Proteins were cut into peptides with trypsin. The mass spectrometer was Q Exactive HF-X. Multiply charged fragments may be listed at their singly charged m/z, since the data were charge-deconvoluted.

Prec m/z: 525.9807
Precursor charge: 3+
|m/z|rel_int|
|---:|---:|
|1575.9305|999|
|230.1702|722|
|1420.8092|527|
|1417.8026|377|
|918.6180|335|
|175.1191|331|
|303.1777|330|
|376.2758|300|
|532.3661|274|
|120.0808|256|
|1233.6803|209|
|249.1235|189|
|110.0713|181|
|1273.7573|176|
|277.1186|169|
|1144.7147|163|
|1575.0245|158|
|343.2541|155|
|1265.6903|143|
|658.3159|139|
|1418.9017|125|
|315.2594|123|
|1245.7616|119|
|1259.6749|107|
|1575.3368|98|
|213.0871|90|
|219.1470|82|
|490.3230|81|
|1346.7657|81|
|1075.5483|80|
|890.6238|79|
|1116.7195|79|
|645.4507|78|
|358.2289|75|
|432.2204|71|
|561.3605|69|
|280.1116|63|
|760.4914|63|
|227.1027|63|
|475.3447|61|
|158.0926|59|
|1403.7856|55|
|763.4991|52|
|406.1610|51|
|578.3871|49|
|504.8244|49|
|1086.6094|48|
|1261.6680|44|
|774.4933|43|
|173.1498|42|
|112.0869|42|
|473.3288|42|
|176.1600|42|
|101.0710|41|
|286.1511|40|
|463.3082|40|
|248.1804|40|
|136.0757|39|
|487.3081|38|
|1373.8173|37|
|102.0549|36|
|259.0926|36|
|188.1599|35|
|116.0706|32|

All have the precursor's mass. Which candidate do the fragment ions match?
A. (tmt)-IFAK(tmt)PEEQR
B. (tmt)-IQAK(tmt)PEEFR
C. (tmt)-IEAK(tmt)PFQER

A - (tmt)-IFAK(tmt)PEEQR. Matched b and y ions: 12 for A, 3 for B and 5 for C.

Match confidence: high, 99%
Explained peaks: 175.1191: y1, 303.1777: y2, 432.2204: y3, 658.3159: y5, 1086.6094: y7, 1233.6803: y8, 343.2541: b1, 490.3230: b2, 561.3605: b3, 918.6180: b4, 1144.7147: b6, 1273.7573: b7, 158.0926: y1-NH3, 286.1511: y2-NH3, 315.2594: a1, 890.6238: a4, 1116.7195: a6, 1245.7616: a7, 1575.9305: p, 101.0710: immonium Q, 102.0549: immonium E, 112.0869: immonium R-NH3, 120.0808: immonium F, 230.1702: whole tag